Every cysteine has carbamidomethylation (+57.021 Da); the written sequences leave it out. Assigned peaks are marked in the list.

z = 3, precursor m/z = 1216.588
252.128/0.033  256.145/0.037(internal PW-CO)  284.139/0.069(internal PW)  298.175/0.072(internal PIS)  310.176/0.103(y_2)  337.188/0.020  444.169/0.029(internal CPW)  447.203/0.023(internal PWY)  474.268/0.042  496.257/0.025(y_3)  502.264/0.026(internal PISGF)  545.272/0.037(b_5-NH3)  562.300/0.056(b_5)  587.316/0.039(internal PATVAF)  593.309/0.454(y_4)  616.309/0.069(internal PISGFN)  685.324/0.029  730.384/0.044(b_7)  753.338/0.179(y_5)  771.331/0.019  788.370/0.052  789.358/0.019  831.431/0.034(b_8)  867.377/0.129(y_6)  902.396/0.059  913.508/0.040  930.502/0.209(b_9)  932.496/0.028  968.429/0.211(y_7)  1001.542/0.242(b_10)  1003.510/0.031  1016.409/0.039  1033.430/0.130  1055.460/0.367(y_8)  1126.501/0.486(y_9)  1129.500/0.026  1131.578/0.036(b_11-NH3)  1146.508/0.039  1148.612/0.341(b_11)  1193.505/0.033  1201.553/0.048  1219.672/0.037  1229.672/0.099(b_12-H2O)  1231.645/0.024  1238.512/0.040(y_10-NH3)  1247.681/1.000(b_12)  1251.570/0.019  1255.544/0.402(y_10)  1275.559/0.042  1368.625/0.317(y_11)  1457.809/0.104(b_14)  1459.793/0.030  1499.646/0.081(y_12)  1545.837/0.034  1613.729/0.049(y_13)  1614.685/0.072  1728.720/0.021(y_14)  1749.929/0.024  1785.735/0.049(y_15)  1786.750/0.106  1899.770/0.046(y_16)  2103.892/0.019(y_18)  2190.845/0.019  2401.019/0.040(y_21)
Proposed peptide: KVGYNPATVAFVPISGFNGDNMLEASTNCPWYK (0.99)
Modified residues: only the fixed ones | Explained intensity: 84% | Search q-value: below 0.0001 | Species: Sordaria macrospora | Stretches of unproven order: K1-N5, P6-A7, P13-I14, G16-F17, Y32-K33

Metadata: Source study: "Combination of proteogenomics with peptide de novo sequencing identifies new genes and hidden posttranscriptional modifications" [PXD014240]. The sample was obtained from Sordaria macrospora. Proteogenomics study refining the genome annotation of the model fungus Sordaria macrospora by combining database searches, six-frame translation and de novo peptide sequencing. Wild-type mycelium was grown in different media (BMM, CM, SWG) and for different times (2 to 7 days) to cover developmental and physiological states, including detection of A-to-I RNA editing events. Sample details: strain: R19027 (wild type); genotype: wild type; genome: PRJNA391581; material: mycelium; time: 7 days; medium: BMM liquid medium; method: trypsin digestion, pH 8. Digestion of the proteins employed trypsin.